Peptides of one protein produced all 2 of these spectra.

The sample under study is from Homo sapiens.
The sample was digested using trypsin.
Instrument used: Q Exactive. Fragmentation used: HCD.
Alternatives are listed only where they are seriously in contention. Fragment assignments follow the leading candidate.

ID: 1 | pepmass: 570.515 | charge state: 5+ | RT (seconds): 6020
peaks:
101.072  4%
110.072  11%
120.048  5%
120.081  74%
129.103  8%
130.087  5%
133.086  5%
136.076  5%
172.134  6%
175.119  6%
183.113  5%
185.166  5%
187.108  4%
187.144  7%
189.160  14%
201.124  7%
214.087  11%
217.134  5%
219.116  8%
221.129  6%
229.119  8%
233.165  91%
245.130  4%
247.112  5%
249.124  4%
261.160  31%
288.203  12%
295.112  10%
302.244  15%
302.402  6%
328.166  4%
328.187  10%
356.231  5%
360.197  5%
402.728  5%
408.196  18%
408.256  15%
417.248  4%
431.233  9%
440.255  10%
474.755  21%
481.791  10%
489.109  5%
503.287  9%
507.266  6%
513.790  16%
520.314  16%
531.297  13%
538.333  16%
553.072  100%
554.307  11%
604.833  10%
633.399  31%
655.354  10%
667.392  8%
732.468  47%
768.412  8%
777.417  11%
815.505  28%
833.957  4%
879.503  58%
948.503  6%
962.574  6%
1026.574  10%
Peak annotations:
y1 175.12
y2 288.20
y3 417.25
y4 554.31
y5 667.39
y6(2+) 402.73
y8 948.50
y8(2+) 474.76
y9(2+) 531.30
y10(2+) 604.83
y11(2+) 655.35
y13(2+) 777.42
y14(2+) 833.96
b2 229.12
b3 328.19
y13-18(2+) 768.41
a2 201.12
imm. Q 101.07
imm. H 110.07
imm. F 120.08
Match: LDVLEQELK(gg)LPFTFLSGHIHELR
Match probability: 0.99

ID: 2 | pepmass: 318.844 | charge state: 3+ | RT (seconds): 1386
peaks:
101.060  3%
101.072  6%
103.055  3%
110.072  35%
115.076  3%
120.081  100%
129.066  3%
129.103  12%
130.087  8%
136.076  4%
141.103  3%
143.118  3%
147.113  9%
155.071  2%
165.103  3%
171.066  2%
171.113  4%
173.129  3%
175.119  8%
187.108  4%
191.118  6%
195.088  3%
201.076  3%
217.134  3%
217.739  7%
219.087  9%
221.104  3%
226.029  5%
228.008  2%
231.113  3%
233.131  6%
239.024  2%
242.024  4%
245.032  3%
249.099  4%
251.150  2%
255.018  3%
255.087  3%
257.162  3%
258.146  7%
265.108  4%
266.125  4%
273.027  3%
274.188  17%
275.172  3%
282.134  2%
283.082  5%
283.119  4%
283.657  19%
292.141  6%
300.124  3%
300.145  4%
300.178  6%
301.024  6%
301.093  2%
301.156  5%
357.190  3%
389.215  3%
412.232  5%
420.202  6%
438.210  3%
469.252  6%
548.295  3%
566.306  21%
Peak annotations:
y1 147.11
y2 275.17
y3 412.23
y4 469.25
y5 566.31
y5(2+) 283.66
y6(2+) 357.19
b2 171.11
b4 389.22
y1-18 129.10
y1-17 130.09
y2-18 257.16
y2-17 258.15
a2 143.12
GA internal 129.07
GH internal 195.09
HQ internal 266.13
PGH internal 292.14
PGHQ internal 420.20
imm. Q 101.07
imm. H 110.07
imm. F 120.08
Match: LGAFPGHQK
Match probability: 0.99

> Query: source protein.
Intermembrane lipid transfer protein VPS13B (VPS13B, Q7Z7G8).